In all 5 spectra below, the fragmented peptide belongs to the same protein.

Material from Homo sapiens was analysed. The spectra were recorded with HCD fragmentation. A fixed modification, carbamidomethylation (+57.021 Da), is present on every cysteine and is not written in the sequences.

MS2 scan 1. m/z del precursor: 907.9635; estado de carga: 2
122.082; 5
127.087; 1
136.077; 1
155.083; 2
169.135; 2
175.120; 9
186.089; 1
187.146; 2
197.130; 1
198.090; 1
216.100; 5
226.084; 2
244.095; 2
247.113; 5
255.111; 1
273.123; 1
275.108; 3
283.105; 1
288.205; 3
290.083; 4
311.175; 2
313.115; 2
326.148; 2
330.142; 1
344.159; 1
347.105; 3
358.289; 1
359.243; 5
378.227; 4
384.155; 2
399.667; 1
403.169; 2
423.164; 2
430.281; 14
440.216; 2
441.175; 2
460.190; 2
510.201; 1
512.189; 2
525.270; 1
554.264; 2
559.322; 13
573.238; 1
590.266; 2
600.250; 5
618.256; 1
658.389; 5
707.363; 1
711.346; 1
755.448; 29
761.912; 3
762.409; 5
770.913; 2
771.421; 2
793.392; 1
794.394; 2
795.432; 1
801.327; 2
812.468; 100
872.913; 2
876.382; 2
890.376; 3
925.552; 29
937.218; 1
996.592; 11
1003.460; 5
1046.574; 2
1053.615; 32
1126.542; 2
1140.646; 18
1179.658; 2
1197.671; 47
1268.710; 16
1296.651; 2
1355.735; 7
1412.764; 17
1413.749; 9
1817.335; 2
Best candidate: LCQ(deam)GSAGSGAIGPVEAAIR (near certain)
Peak labels:
m/z 175.120: y1
m/z 288.205: y2
m/z 359.243: y3
m/z 430.281: y4
m/z 559.322: y5
m/z 658.389: y6
m/z 755.448: y7
m/z 812.468: y8
m/z 925.552: y9
m/z 996.592: y10
m/z 1053.615: y11
m/z 1140.646: y12
m/z 1197.671: y13
m/z 1268.710: y14
m/z 1355.735: y15
m/z 1412.764: y16
m/z 403.169: b3
m/z 460.190: b4
m/z 618.256: b6
m/z 890.376: b10
m/z 1003.460: b11
m/z 1179.658: y13-H2O
m/z 600.250: b6-H2O
m/z 801.327: b9-H2O
m/z 590.266: a6
m/z 127.087: internal GP-CO
m/z 155.083: internal GP
m/z 169.135: internal PV-CO
m/z 197.130: internal PV
m/z 198.090: internal GSA-H2O
m/z 216.100: internal GSA
m/z 273.123: internal GSAG
m/z 290.083: internal CQ(deam)
m/z 347.105: internal CQ(deam)G

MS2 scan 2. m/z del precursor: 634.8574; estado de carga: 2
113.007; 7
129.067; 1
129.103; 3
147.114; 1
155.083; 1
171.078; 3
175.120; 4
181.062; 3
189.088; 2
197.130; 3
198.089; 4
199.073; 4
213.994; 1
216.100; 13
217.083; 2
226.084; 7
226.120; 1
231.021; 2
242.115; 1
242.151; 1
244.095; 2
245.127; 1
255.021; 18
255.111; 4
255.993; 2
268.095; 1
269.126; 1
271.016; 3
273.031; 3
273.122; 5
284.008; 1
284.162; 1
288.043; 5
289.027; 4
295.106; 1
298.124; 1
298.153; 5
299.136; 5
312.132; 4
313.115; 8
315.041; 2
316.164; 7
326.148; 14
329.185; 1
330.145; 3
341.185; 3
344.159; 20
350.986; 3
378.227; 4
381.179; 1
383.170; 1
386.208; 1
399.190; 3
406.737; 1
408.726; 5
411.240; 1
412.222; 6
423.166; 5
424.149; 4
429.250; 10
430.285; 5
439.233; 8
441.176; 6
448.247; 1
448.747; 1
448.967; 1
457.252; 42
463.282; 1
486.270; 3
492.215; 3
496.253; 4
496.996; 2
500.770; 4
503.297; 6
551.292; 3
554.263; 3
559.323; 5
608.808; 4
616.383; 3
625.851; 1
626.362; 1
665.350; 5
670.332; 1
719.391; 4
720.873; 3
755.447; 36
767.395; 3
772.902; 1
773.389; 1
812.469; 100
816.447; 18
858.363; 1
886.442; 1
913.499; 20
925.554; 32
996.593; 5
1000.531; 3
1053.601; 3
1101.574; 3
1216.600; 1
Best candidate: AGSGAIGPVEAAIR (near certain)
Peak labels:
m/z 175.120: y1
m/z 430.285: y4
m/z 559.323: y5
m/z 755.447: y7
m/z 378.227: y7++
m/z 812.469: y8
m/z 406.737: y8++
m/z 925.554: y9
m/z 463.282: y9++
m/z 996.593: y10
m/z 129.067: b2
m/z 216.100: b3
m/z 273.122: b4
m/z 344.159: b5
m/z 198.089: b3-H2O
m/z 255.111: b4-H2O
m/z 326.148: b5-H2O
m/z 439.233: b6-H2O
m/z 496.253: b7-H2O
m/z 245.127: a4
m/z 316.164: a5
m/z 625.851: precursor-H2O++
m/z 155.083: internal GP
m/z 197.130: internal PV
m/z 242.151: internal GAI
m/z 329.185: internal SGAI

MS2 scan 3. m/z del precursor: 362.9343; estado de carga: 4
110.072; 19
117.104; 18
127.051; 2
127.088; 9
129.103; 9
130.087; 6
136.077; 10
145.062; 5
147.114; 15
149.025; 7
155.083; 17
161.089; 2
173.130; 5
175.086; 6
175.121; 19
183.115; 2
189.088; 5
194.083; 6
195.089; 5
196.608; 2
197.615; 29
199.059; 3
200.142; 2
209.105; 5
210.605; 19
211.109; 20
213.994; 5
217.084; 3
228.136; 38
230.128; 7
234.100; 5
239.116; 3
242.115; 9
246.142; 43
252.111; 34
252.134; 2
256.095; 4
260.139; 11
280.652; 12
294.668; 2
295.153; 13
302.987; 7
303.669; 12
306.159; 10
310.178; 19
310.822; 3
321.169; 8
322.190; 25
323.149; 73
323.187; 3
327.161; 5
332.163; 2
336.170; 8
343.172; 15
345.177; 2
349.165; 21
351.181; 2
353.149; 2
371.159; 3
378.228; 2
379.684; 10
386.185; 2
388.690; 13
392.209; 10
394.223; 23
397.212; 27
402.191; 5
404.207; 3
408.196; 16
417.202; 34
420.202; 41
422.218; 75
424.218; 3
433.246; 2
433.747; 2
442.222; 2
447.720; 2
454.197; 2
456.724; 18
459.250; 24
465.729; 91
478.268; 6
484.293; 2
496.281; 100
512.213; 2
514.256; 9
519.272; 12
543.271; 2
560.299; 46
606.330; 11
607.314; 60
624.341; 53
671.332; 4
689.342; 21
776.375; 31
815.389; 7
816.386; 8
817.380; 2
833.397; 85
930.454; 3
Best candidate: GGHAVPPGSETHFR (near certain)
Peak labels:
m/z 175.121: y1
m/z 322.190: y2
m/z 459.250: y3
m/z 230.128: y3++
m/z 560.299: y4
m/z 280.652: y4++
m/z 689.342: y5
m/z 345.177: y5++
m/z 776.375: y6
m/z 388.690: y6++
m/z 833.397: y7
m/z 417.202: y7++
m/z 930.454: y8
m/z 465.729: y8++
m/z 310.822: y8+++
m/z 514.256: y9++
m/z 343.172: y9+++
m/z 252.111: b3
m/z 323.149: b4
m/z 422.218: b5
m/z 519.272: b6
m/z 260.139: b6++
m/z 442.222: y3-NH3
m/z 543.271: y4-NH3
m/z 671.332: y5-H2O
m/z 336.170: y5-H2O++
m/z 379.684: y6-H2O++
m/z 815.389: y7-H2O
m/z 408.196: y7-H2O++
m/z 456.724: y8-H2O++
m/z 234.100: b3-H2O
m/z 404.207: b5-H2O
m/z 295.153: a4
m/z 394.223: a5
m/z 127.051: internal GS-H2O
m/z 127.088: internal PG-CO
m/z 145.062: internal GS
m/z 155.083: internal PG
m/z 189.088: internal SE-CO
m/z 195.089: internal GH
m/z 209.105: internal HA
m/z 217.084: internal SE
m/z 239.116: internal TH
m/z 242.115: internal PGS
m/z 252.134: internal PPG
m/z 371.159: internal PGSE
m/z 386.185: internal THF
m/z 110.072: imm. H

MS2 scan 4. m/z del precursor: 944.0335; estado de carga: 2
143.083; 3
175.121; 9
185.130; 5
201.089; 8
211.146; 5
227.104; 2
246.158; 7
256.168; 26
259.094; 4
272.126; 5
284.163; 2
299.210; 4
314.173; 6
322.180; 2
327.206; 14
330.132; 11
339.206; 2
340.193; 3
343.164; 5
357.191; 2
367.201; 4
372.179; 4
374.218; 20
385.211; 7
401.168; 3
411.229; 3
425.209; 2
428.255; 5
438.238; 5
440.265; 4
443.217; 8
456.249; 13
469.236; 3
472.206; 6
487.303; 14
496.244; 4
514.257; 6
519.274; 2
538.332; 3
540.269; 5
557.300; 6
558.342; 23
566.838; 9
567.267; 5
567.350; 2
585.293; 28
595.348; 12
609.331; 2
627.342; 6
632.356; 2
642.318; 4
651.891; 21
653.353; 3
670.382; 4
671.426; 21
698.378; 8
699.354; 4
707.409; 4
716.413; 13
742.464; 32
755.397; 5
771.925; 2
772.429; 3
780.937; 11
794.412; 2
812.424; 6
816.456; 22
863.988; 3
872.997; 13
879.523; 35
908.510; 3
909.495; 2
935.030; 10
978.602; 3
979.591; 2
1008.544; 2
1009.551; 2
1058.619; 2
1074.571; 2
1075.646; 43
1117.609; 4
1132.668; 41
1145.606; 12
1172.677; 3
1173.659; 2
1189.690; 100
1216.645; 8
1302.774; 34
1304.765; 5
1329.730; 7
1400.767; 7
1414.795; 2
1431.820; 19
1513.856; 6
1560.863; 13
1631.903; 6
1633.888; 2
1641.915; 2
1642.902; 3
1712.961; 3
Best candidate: AALAEELGGPVHALAIQAR (near certain)
Peak labels:
m/z 175.121: y1
m/z 246.158: y2
m/z 374.218: y3
m/z 487.303: y4
m/z 558.342: y5
m/z 671.426: y6
m/z 742.464: y7
m/z 879.523: y8
m/z 1075.646: y10
m/z 538.332: y10++
m/z 1132.668: y11
m/z 566.838: y11++
m/z 1189.690: y12
m/z 595.348: y12++
m/z 1302.774: y13
m/z 651.891: y13++
m/z 1431.820: y14
m/z 716.413: y14++
m/z 1560.863: y15
m/z 780.937: y15++
m/z 1631.903: y16
m/z 816.456: y16++
m/z 872.997: y17++
m/z 908.510: y18++
m/z 143.083: b2
m/z 256.168: b3
m/z 327.206: b4
m/z 456.249: b5
m/z 585.293: b6
m/z 698.378: b7
m/z 755.397: b8
m/z 812.424: b9
m/z 1008.544: b11
m/z 1145.606: b12
m/z 1216.645: b13
m/z 1329.730: b14
m/z 1400.767: b15
m/z 1513.856: b16
m/z 1641.915: b17
m/z 1712.961: b18
m/z 357.191: y3-NH3
m/z 1058.619: y10-NH3
m/z 1414.795: y14-NH3
m/z 707.409: y14-H2O++
m/z 771.925: y15-H2O++
m/z 772.429: y15-NH3++
m/z 863.988: y17-H2O++
m/z 438.238: b5-H2O
m/z 794.412: b9-H2O
m/z 299.210: a4
m/z 428.255: a5
m/z 557.300: a6
m/z 670.382: a7
m/z 1117.609: a12
m/z 935.030: precursor-H2O++
m/z 185.130: internal AL
m/z 201.089: internal AE
m/z 259.094: internal EE
m/z 314.173: internal LAE
m/z 330.132: internal AEE
m/z 372.179: internal EEL
m/z 385.211: internal ALAE
m/z 443.217: internal LAEE
m/z 1009.551: b11 iso1

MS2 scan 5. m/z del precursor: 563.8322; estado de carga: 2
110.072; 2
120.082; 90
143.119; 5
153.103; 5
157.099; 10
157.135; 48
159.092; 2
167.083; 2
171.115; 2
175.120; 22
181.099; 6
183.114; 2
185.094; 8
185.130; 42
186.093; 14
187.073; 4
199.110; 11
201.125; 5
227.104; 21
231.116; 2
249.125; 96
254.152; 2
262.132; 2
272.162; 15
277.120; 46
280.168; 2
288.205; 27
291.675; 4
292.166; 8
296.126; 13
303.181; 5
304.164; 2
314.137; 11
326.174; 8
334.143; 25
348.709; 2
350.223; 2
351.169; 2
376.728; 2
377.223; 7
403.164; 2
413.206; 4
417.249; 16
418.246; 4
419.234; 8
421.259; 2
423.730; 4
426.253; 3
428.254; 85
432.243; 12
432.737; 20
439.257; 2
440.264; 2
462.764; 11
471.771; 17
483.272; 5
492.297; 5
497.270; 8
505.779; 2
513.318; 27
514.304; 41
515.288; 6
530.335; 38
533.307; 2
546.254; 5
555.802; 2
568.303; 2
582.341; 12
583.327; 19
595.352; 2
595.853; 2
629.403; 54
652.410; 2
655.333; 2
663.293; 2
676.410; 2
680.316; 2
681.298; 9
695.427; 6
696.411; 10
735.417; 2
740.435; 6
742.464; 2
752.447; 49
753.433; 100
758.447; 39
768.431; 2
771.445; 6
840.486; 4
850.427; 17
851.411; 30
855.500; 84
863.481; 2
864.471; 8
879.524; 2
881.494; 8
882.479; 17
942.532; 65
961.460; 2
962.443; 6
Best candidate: ALSPEVLELR (near certain)
Peak labels:
m/z 175.120: y1
m/z 288.205: y2
m/z 417.249: y3
m/z 530.335: y4
m/z 629.403: y5
m/z 758.447: y6
m/z 855.500: y7
m/z 428.254: y7++
m/z 942.532: y8
m/z 471.771: y8++
m/z 185.130: b2
m/z 272.162: b3
m/z 740.435: y6-H2O
m/z 462.764: y8-H2O++
m/z 254.152: b3-H2O
m/z 157.135: a2
m/z 296.126: internal SPE-H2O
m/z 314.137: internal SPE
m/z 326.174: internal PEV
m/z 413.206: internal SPEV
m/z 439.257: internal PEVL
m/z 568.303: internal PEVLE

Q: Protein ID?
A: BolA-like protein 1 (BOLA1, Q9Y3E2).

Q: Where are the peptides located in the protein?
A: LCQGSAGSGAIGPVEAAIR (19-37), AGSGAIGPVEAAIR (24-37), ALSPEVLELR (43-52), GGHAVPPGSETHFR (56-69), AALAEELGGPVHALAIQAR (91-109).

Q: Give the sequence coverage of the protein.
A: The sequence coverage is 62 of 137 residues, equal to 45%.